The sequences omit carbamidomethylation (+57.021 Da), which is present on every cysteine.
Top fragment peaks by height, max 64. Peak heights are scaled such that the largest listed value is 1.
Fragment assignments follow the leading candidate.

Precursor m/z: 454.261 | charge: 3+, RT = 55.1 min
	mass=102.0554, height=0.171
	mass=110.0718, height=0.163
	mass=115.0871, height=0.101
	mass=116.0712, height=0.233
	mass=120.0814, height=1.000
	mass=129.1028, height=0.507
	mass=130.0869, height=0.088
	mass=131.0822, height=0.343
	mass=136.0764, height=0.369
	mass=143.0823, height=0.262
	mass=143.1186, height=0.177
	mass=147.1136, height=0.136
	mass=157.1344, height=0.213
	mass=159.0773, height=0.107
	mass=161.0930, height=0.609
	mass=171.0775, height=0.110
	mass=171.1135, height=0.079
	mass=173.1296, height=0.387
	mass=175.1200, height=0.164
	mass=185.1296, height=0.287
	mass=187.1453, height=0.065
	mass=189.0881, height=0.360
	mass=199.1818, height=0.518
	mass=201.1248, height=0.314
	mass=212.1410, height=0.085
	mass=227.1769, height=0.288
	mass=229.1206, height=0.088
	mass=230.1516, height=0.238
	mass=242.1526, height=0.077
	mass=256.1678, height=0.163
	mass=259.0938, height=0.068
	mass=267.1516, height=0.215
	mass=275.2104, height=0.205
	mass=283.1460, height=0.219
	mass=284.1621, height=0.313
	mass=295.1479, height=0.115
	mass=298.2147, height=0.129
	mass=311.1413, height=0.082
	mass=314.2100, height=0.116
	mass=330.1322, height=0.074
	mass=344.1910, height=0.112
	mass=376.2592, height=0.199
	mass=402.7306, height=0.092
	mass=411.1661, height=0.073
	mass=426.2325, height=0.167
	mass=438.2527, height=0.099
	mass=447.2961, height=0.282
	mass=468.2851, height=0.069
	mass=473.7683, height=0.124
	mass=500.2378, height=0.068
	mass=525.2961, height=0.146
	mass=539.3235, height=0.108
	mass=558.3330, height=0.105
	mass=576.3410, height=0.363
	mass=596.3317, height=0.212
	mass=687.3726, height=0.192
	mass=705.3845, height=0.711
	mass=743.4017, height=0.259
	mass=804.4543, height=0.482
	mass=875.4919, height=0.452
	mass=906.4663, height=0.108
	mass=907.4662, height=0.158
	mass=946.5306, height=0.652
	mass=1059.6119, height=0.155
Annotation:
- 102.06: imm(E)
- 115.09: int. AA-CO
- 129.10: y1-H2O
- 130.09: y1-NH3
- 143.08: int. AA
- 143.12: int. AV-CO
- 147.11: y1
- 157.13: int. LA-CO
- 161.09: a2
- 171.08: b2-H2O
- 171.11: int. AV
- 173.13: int. SL-CO
- 185.13: int. LA
- 189.09: b2
- 199.18: int. LL-CO
- 201.12: int. SL
- 212.14: int. TK-H2O
- 227.18: int. LL
- 229.12: int. VE
- 230.15: int. TK
- 242.15: int. AAV
- 256.17: int. LAA
- 259.09: int. EE
- 275.21: y2
- 284.16: b3-H2O
- 298.21: int. LLA
- 314.21: int. SLL
- 330.13: int. EEA
- 344.19: y6-H2O^2+
- 376.26: y3
- 402.73: y7^2+
- 438.25: y8^2+
- 447.30: y4
- 468.29: b5-H2O
- 473.77: y9^2+
- 539.32: b6-H2O
- 558.33: y5-H2O
- 576.34: y5
- 687.37: y6-H2O
- 705.38: y6
- 804.45: y7
- 875.49: y8
- 946.53: y9
- 1059.61: y10
Peptide: TSLLAAVEEATKK (0.99)
Elemental formula: C59H105N15O21 | Explained intensity: 71% | Bonds covered: 11 of 12 | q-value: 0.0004 | Species: Zalophus californianus | Order not shown by the fragments: T1-S2

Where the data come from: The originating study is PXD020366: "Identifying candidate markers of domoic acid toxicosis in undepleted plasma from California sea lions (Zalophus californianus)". Taxonomy: Zalophus californianus. Protease for the digest: trypsin. Mass spectrometer: Orbitrap Fusion Lumos.